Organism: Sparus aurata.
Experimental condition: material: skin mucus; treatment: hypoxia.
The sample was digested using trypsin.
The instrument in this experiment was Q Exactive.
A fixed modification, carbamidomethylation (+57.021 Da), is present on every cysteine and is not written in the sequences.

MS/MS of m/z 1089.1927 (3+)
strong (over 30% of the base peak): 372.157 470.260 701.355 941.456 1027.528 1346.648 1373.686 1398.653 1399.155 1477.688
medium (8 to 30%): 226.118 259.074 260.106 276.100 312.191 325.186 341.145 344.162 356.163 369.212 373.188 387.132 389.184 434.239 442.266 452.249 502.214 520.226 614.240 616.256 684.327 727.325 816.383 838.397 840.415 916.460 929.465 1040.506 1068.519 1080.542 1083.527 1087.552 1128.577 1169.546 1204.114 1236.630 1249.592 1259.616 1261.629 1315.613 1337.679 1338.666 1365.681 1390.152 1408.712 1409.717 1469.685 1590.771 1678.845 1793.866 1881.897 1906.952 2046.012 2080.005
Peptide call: TPIGTPAMNMATPTPGHLMSMTPEQLQAWR [90%]
PTMs: none
Calculated monoisotopic mass: 3264.5552 Da
Precursor error: +0.3 ppm
Intensity explained: 42%
Bonds covered: 11 of 29
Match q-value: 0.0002
Species: Sparus aurata
Stretches of unproven order: T1-I3, P6-T12, P13-T14, P15-H17, P23-R30
Fragment ions:
312.191  b3+
369.212  b4+
442.266  a5+
452.249  b5-H2O+
470.260  b5+
616.256  int PAMNMA
838.397  b17++
941.456  y16++
1027.528  y8+
1040.506  y18++
1128.577  y9+
1259.616  y10+
1346.648  y11+
1390.152  y25-NH3++
1398.653  y25++
1399.155  y25++ 13C
1477.688  y12+
1590.771  y13+
1881.897  y16+
2080.005  y18+